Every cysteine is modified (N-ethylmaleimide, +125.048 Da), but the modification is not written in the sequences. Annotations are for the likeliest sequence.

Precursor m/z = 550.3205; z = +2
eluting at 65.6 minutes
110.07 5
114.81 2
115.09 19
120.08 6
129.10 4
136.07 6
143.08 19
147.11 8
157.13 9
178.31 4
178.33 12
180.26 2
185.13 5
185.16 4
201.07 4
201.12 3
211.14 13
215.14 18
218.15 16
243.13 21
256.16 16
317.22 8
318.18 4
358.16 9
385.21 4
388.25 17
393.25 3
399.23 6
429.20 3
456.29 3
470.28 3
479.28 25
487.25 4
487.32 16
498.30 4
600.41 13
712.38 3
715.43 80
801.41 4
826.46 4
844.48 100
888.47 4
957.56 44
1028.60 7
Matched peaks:
* 147.11 = y1
* 218.15 = y2
* 715.43 = y7
* 844.48 = y8
* 957.56 = y9
* 479.28 = y9^2
* 1028.60 = y10
* 143.08 = b2
* 256.16 = b3
* 385.21 = b4
* 498.30 = b5
* 129.10 = y1-H2O
* 201.12 = y2-NH3
* 456.29 = y5-NH3
* 826.46 = y8-H2O
* 470.28 = y9-H2O^2
* 115.09 = a2
* 157.13 = int. AI-CO
* 185.13 = int. AI
* 215.14 = int. IE-CO
* 243.13 = int. IE
Sequence: AAIELELAAAK
Confidence: about even, 55%
Alternative assignments: AAILEELAAAK [less likely, 20%]
Observed mass: 1098.626 Da

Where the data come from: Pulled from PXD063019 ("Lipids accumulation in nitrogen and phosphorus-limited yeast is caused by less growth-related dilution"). Species in the dataset: Yarrowia lipolytica and Rhodotorula toruloides. Experimental condition: strain: IFO0880; material: cells; method: label-free data-dependent acquisition, Orbitrap Fusion Lumos. The protease used was trypsin. Fragmentation by HCD.